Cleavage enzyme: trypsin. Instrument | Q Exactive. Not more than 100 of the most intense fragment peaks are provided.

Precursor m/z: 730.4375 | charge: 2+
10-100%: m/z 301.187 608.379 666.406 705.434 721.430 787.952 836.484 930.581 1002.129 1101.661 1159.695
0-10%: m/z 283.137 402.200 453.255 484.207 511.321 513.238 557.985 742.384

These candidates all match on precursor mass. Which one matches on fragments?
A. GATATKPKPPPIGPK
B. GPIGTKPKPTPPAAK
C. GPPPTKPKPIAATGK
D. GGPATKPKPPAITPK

Select A (GATATKPKPPPIGPK). b and y ions with a match: 8 for A, 0 for B, 0 for C and 1 for D.

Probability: 99%
Ion assignments:
- 301.187: y3 +GPK
- 511.321: y5 +PI
- 608.379: y6 +P
- 705.434: y7 +P
- 930.581: y9 +PK
- 666.406: y13 2+
- 402.200: b5
- 1159.695: b12
- 283.137: b4-H2O
- 721.430: prec-H2O 2+